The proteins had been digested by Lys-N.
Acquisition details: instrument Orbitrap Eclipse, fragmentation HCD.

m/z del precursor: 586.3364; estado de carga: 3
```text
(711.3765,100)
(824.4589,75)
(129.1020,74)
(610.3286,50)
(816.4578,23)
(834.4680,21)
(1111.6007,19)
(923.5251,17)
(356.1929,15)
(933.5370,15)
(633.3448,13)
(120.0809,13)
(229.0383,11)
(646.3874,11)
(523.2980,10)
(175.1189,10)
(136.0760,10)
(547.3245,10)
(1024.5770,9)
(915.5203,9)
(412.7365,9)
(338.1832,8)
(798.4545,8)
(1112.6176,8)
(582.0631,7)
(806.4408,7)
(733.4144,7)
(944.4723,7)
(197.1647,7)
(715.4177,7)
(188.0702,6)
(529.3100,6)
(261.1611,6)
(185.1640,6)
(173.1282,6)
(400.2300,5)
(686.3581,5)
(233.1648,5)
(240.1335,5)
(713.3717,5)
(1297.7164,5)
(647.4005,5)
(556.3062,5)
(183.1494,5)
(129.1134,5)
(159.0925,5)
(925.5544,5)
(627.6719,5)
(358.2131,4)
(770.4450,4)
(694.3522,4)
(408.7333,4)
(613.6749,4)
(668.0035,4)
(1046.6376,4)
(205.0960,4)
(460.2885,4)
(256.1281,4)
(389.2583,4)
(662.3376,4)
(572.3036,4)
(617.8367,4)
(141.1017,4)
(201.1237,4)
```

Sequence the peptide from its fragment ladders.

Given a precursor m/z of 586.3364 and a charge of 3+, the neutral mass equals 1755.987 Da.

y series, reading in from the C-terminus, initial value water plus a proton (19.018):
y1 175.1189: +156.1011 = R
y2 338.1832: +163.0643 = Y
y3 523.2980: +185.1148 = K(+57.02)
y4 610.3286: +87.0306 = S
y5 711.3765: +101.0479 = T
y6 824.4589: +113.0824 = L/I
y7 923.5251: +99.0662 = V
y8 1024.5770: +101.0519 = T
y9 1111.6007: +87.0237 = S
y11 1297.7164: +186.1157 = maybe S + V; order not shown
What is left from the last y ion to MH+: 459.28 = a stretch of undetermined residues

b series from the N-terminal end, starting value H+ (1.007):
b(n) 389.2583: +388.2510 = a stretch of undetermined residues
b(n) 460.2885: +71.0302 = A
b(n) 547.3245: +87.0360 = S
b(n) 646.3874: +99.0629 = V
b(n) 733.4144: +87.0270 = S
b(n) 834.4680: +101.0536 = T
b(n) 933.5370: +99.0690 = V
b(n) 1046.6376: +113.1006 = L/I

Result: {388.2510}ASVSTVLTSK(+57.02)YR, incomplete where a mass is shown. Each L may be isoleucine.

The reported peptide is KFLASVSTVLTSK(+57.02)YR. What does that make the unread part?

The gap of 388.2510 is KFL, calculated 388.247.
Calculated mass 1755.988 Da; observed 1755.987 Da.

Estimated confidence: 0.90
What each peak is: 120.0809 = immonium F, 129.1134 = immonium R, 136.0760 = immonium Y, 173.1282 = internal TV-CO, 175.1189 = y1, 201.1237 = internal TV, 233.1648 = internal FL-CO, 261.1611 = internal FL, 338.1832 = y2, 356.1929 = y5 2+, 358.2131 = b7-H2O 2+, 389.2583 = b3, 408.7333 = b8-H2O 2+, 412.7365 = y6 2+, 460.2885 = b4, 523.2980 = y3, 529.3100 = b5-H2O, 547.3245 = b5, 556.3062 = y9 2+, 610.3286 = y4, 646.3874 = b6, 694.3522 = y5-NH3, 711.3765 = y5, 715.4177 = b7-H2O, 733.4144 = b7, 806.4408 = y6-H2O, 816.4578 = b8-H2O, 824.4589 = y6, 834.4680 = b8, 915.5203 = b9-H2O, 923.5251 = y7, 933.5370 = b9, 1024.5770 = y8, 1046.6376 = b10, 1111.6007 = y9, 1297.7164 = y11